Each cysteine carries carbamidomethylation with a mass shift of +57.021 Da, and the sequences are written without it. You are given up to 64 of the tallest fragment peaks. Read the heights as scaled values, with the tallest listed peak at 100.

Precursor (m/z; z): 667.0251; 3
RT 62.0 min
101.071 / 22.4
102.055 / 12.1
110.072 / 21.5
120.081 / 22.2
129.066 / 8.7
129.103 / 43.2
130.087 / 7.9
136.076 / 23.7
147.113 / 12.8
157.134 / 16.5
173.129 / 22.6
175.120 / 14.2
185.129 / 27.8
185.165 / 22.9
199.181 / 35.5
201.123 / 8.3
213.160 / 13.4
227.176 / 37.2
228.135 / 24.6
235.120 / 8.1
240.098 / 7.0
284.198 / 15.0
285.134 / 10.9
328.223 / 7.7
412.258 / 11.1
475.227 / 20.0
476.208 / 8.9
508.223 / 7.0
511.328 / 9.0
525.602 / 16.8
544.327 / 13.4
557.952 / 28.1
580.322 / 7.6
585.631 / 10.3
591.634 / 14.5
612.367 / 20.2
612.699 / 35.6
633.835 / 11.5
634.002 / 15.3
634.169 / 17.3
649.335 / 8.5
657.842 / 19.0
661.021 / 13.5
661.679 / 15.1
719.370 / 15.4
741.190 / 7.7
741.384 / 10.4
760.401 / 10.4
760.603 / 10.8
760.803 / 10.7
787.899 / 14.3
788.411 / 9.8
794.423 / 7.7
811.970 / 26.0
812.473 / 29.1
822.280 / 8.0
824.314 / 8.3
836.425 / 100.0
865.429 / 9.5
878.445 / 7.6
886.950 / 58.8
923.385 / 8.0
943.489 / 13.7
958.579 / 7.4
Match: LLTPHYRDTMNINALAR
Confidence in the match: 90%
Other contenders: none
Precursor error: +3.3 ppm
Explained intensity: 38%
Bond coverage: 7 of 16
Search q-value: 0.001
Observed mass: 1998.053 Da
Peak identities: y1+ 175.120; y5+ 544.327; y12++ 719.370; y13++ 787.899; y14++ 836.425; y14+++ 557.952; y15++ 886.950; y15+++ 591.634; y16++ 943.489; b2+ 227.176; b3+ 328.223; a2+ 199.181; precursor-H2O+++ 661.021; int. INAL 412.258; immonium H 110.072; immonium Y 136.076

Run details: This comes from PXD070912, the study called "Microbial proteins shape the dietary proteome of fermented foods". Conditions of this sample: material: tempeh; extract: SDS lysate, S-Trap tryptic peptides. Cleavage enzyme: trypsin. How were the spectra acquired? On Orbitrap Exploris 480, using HCD.